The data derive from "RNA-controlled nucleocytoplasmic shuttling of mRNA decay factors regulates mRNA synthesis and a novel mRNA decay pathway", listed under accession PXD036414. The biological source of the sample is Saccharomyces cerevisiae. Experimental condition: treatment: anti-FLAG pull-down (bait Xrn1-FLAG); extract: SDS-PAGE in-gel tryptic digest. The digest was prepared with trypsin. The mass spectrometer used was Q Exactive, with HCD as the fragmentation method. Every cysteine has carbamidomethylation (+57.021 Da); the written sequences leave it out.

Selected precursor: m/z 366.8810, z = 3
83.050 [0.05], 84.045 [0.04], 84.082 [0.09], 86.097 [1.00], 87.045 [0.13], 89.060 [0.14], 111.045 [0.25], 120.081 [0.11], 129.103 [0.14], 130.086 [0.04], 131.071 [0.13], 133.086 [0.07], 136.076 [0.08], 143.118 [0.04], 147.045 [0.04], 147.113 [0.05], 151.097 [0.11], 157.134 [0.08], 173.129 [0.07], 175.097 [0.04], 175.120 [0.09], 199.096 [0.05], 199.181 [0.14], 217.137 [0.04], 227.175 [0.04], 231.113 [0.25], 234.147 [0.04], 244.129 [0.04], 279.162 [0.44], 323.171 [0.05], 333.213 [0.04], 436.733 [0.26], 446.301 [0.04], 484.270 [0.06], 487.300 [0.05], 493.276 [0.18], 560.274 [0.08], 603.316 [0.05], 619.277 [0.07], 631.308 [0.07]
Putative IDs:
* ILTVDPERR (confident, 98%)
Formula: C47H83N15O15; Calculated monoisotopic mass: 1097.6193 Da; Error: +1.7 ppm; Cleavages seen: 4 of 8; From protein: Serine/threonine-protein kinase GIN4 (GIN4, Q12263); Residues the ladder does not order: T3-D5, P6-R8
Annotated peaks:
83.050 [0.05] (?), 84.045 [0.04] (Imm-E-H2O), 84.082 [0.09] (?), 86.097 [1.00] (Imm-L/I), 87.045 [0.13] (?), 89.060 [0.14] (?), 111.045 [0.25] (?), 120.081 [0.11] (?), 129.103 [0.14] (?), 130.086 [0.04] (?), 131.071 [0.13] (?), 133.086 [0.07] (?), 136.076 [0.08] (?), 143.118 [0.04] (?), 147.045 [0.04] (?), 147.113 [0.05] (?), 151.097 [0.11] (?), 157.134 [0.08] (?), 173.129 [0.07] (?), 175.097 [0.04] (?), 175.120 [0.09] (y(1)), 199.096 [0.05] (?), 199.181 [0.14] (a(2)), 217.137 [0.04] (?), 227.175 [0.04] (b(2)), 231.113 [0.25] (?), 234.147 [0.04] (?), 244.129 [0.04] (?), 279.162 [0.44] (y(4)^2), 323.171 [0.05] (?), 333.213 [0.04] (?), 436.733 [0.26] (y(7)^2), 446.301 [0.04] (?), 484.270 [0.06] (y(8)-H2O^2), 487.300 [0.05] (?), 493.276 [0.18] (y(8)^2), 560.274 [0.08] (?), 603.316 [0.05] (?), 619.277 [0.07] (?), 631.308 [0.07] (?)